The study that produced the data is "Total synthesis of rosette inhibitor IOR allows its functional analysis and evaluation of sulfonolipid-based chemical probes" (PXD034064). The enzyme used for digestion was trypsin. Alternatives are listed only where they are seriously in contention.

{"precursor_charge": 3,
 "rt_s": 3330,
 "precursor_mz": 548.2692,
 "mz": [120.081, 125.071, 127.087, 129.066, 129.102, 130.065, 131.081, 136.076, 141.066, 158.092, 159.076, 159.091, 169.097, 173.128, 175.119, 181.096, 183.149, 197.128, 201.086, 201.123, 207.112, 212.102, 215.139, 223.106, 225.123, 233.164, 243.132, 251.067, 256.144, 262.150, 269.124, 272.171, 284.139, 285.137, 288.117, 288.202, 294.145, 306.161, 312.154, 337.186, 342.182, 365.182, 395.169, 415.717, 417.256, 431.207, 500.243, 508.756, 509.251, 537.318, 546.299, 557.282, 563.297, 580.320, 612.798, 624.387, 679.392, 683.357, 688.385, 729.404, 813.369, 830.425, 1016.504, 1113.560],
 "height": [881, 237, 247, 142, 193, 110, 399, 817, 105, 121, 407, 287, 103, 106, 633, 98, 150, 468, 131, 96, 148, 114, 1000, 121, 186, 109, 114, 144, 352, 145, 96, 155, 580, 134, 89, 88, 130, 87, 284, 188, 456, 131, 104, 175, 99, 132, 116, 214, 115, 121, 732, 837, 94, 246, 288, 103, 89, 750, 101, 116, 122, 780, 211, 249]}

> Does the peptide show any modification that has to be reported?
No.

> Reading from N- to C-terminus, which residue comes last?
Arginine, symbol R.

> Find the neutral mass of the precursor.
1641.786 Da, i.e. (m/z − 1.00728) × 3.

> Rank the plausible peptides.
ELSAEPWFHGQVSR
Posterior probability: 0.99

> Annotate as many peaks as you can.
[(120.08, "Imm-F"), (131.08, "int SA-CO"), (141.07, "int SA-H2O"), (158.09, "y1-NH3"), (159.08, "int SA"), (159.09, "Imm-W"), (173.13, "int LS-CO"), (175.12, "y1"), (201.09, "int AE"), (201.12, "int LS"), (215.14, "a2"), (225.12, "b2-H2O"), (243.13, "b2"), (256.14, "int PW-CO"), (262.15, "y2"), (284.14, "int PW"), (285.14, "int FH"), (288.12, "int SAE"), (312.15, "b3-H2O"), (342.18, "y6(2+)"), (415.72, "y7(2+)"), (431.21, "int PWF"), (500.24, "y8-NH3(2+)"), (508.76, "y8(2+)"), (546.30, "y5"), (557.28, "y9(2+)"), (612.80, "y10-H2O(2+)"), (683.36, "y6"), (813.37, "b7"), (830.43, "y7"), (1016.50, "y8"), (1113.56, "y9")]

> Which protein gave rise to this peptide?
SHC-transforming protein 1 (PTSG_05060, F2U9E5, Salpingoeca rosetta), residues 367 to 380.

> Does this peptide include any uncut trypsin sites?
Zero.